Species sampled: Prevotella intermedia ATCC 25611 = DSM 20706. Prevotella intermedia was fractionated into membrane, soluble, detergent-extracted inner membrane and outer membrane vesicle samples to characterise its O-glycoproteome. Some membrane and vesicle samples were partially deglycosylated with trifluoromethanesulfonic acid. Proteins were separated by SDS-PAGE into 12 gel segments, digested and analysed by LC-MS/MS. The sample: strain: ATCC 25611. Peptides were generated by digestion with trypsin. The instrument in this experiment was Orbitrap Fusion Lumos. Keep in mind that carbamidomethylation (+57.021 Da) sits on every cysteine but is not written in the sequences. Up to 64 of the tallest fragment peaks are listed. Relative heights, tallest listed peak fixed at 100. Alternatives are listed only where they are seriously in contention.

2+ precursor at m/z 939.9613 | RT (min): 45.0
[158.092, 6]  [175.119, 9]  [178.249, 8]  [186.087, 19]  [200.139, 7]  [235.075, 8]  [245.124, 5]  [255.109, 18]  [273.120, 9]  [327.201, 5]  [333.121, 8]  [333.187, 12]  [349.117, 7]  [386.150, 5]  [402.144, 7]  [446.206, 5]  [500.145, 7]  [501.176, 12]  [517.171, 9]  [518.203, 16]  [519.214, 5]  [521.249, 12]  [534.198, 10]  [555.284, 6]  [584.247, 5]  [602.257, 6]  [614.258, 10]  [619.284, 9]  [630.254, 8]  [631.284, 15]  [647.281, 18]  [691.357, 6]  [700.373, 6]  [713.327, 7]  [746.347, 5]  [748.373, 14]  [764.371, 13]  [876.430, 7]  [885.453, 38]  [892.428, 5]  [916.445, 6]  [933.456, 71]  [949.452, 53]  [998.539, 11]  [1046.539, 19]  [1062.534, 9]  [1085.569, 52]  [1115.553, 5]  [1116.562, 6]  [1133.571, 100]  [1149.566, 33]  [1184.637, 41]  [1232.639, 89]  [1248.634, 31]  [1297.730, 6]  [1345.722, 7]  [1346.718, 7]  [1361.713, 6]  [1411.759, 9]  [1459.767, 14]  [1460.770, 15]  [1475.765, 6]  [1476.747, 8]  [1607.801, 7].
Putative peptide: NASM[+15.9949]NIVSIGQGGLGMGTR (0.99)
Modifications: oxidation on M4; Precursor error: -0.4 ppm; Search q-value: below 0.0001
Fragment assignments:
[158.092, 6](a2)  [175.119, 9](y1)  [178.249, 8](none)  [186.087, 19](b2)  [200.139, 7](none)  [235.075, 8](internal SM[+15.9949])  [245.124, 5](a3)  [255.109, 18](b3-H2O)  [273.120, 9](b3)  [327.201, 5](internal NIV)  [333.121, 8](none)  [333.187, 12](y3)  [349.117, 7](internal SM[+15.9949]N)  [386.150, 5](none)  [402.144, 7](b4-H2O)  [446.206, 5](none)  [500.145, 7](none)  [501.176, 12](none)  [517.171, 9](b5-NH3)  [518.203, 16](none)  [519.214, 5](none)  [521.249, 12](y5)  [534.198, 10](b5)  [555.284, 6](none)  [584.247, 5](none)  [602.257, 6](none)  [614.258, 10](none)  [619.284, 9](a6)  [630.254, 8](b6-NH3)  [631.284, 15](none)  [647.281, 18](b6)  [691.357, 6](y7)  [700.373, 6](none)  [713.327, 7](none)  [746.347, 5](b7)  [748.373, 14](y8)  [764.371, 13](none)  [876.430, 7](y9)  [885.453, 38](none)  [892.428, 5](none)  [916.445, 6](none)  [933.456, 71](y10)  [949.452, 53](none)  [998.539, 11](none)  [1046.539, 19](y11)  [1062.534, 9](none)  [1085.569, 52](none)  [1115.553, 5](y12-H2O)  [1116.562, 6](y12-H2O 13C)  [1133.571, 100](y12)  [1149.566, 33](none)  [1184.637, 41](none)  [1232.639, 89](y13)  [1248.634, 31](none)  [1297.730, 6](none)  [1345.722, 7](y14)  [1346.718, 7](y14 13C)  [1361.713, 6](none)  [1411.759, 9](none)  [1459.767, 14](y15)  [1460.770, 15](y15 13C)  [1475.765, 6](none)  [1476.747, 8](none)  [1607.801, 7](none).